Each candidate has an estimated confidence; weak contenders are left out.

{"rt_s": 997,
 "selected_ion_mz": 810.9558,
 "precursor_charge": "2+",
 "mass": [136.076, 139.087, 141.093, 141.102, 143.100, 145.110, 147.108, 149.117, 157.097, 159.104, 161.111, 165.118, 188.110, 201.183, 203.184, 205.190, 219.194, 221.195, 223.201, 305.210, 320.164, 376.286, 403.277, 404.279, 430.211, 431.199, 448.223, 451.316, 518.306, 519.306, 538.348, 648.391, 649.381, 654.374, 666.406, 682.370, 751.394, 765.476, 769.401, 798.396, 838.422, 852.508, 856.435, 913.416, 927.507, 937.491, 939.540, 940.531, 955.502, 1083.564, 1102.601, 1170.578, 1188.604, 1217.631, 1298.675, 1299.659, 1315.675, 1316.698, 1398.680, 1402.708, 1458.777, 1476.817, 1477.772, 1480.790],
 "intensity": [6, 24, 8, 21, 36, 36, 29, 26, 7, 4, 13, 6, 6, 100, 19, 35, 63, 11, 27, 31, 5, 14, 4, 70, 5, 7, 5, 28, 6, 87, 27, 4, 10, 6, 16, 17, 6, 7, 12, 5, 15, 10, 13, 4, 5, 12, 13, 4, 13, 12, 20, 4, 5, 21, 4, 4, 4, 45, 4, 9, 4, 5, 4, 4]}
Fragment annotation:
451.316	y1 +K[iTRAQ8plex]
538.348	y2 +S
666.406	y3 +Q
765.476	y4 +V
852.508	y5 +S
939.540	y6 +S
1102.601	y7 +Y
1217.631	y8 +D
404.279	b1 +[iTRAQ8plex]-V
519.306	b2 +D
682.370	b3 +Y
769.401	b4 +S
856.435	b5 +S
955.502	b6 +V
1083.564	b7 +Q
648.391	y3-H2O
649.381	y3-NH3
751.394	b4-H2O
838.422	b5-H2O
937.491	b6-H2O
376.286	a1
654.374	a3
927.507	a6
136.076	immonium Y
305.210	tag ion
Shortlist:
  [iTRAQ8plex]-VDYSSVQSK[iTRAQ8plex] (99%)
Molecular formula: C57[13C]14H117N17[15N]2O23
Calculated monoisotopic mass: 1619.8980 Da
Mass error: -0.6 ppm
Share of listed intensity explained: 44%
Backbone bonds with an ion: 8 of 8

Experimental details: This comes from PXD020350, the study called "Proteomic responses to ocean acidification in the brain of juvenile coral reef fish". Organism(s): Acanthochromis polyacanthus. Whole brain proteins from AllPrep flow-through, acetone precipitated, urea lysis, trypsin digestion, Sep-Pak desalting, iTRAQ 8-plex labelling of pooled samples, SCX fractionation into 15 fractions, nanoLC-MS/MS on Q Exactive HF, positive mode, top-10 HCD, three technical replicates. Conditions of this sample: material: whole brain; time: juvenile, 5 weeks old; extract: protein, tryptic peptides, SCX fractionated; mixed channels: control and elevated CO2 (short-term, long-term, inter-generational) for sensitive and tolerant parental phenotypes. The sample was digested using trypsin. Note that the instrument was Q Exactive HF.